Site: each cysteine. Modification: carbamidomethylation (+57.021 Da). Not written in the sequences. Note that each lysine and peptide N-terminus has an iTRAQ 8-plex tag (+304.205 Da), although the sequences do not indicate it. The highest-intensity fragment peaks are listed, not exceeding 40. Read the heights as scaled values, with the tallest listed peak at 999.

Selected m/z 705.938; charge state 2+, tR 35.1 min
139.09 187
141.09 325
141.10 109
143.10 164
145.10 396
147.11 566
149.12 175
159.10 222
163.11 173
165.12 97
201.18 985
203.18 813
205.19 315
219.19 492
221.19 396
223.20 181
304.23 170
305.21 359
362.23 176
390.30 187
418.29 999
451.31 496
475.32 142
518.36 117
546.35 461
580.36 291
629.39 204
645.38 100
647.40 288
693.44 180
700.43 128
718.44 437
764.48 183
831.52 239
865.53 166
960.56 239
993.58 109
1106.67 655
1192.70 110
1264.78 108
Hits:
1. LQTAIEK | 0.50
2. LQTALEK | 0.50
Neutral mass: 1409.861 Da
Assignments under the best match: {"451.31": "y1", "580.36": "y2", "693.44": "y3", "764.48": "y4", "865.53": "y5", "993.58": "y6", "418.29": "b1", "546.35": "b2", "647.40": "b3", "718.44": "b4", "831.52": "b5", "960.56": "b6", "629.39": "b3-H2O", "700.43": "b4-H2O", "390.30": "a1", "518.36": "a2", "305.21": "cleaved tag"}

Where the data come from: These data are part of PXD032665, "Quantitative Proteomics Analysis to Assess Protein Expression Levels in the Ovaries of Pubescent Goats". The material is from Capra hircus. Sample details: strain: Anhui white goat; material: ovary; itraq mix: prepubertal and pubertal ovaries. Digest: trypsin. Mass spectrometer: Q Exactive HF.